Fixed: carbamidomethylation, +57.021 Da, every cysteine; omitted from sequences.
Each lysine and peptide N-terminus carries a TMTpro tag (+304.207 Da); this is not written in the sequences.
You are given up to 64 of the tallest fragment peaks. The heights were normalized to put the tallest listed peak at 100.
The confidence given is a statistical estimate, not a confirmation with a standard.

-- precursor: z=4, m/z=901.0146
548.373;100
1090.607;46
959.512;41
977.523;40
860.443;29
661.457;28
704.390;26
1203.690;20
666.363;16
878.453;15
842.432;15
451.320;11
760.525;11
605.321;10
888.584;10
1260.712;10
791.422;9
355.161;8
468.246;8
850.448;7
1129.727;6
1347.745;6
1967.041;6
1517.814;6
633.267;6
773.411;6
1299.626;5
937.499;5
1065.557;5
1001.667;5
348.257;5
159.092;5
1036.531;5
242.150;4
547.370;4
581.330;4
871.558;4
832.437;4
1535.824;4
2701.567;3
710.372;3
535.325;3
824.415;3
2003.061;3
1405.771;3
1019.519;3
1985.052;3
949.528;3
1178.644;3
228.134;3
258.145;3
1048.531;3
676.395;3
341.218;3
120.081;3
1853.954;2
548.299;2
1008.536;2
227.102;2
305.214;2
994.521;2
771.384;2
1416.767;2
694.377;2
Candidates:
  NEGVSSVLLGSSTPEQLIENLGAIQVLPK | near certain
Molecular formula: C147[13C]14H272N36[15N]4O51
Bonds covered: 19 of 28
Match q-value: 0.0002
Protein match: Voltage-gated potassium channel subunit beta-1 (Kcnab1, P63144)
Protein's organism: Rattus norvegicus
Neutral mass: 3600.029 Da
Peaks accounted for: 227.102 -> int PE; 228.134 -> int NL; 242.150 -> int QL; 258.145 -> int LGS; 305.214 -> cleaved tag; 341.218 -> int IQV; 355.161 -> int PEQ; 451.320 -> y1; 468.246 -> int PEQL; 548.299 -> b2; 548.373 -> y2; 581.330 -> int PEQLI; 605.321 -> b3; 661.457 -> y3; 676.395 -> a4; 704.390 -> b4; 710.372 -> int PEQLIE; 760.525 -> y4; 773.411 -> b5-H2O; 791.422 -> b5; 860.443 -> b6-H2O; 871.558 -> y5-NH3; 878.453 -> b6; 888.584 -> y5; 949.528 -> a7; 959.512 -> b7-H2O; 977.523 -> b7; 1001.667 -> y6; 1090.607 -> b8; 1129.727 -> y8; 1203.690 -> b9; 1260.712 -> b10; 1347.745 -> b11; 1416.767 -> b12-H2O; 1517.814 -> b13-H2O; 1535.824 -> b13; 1985.052 -> b17-H2O; 2003.061 -> b17

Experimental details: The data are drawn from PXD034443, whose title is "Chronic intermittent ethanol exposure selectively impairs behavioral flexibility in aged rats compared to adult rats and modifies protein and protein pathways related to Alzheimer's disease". Source organism: Rattus norvegicus. The sample: material: hippocampus; time: aged (70 weeks old at start); tmt mix: ethanol gavage and water gavage rats; fraction: 12. Protease for the digest: trypsin. Spectra were acquired on Q Exactive HF.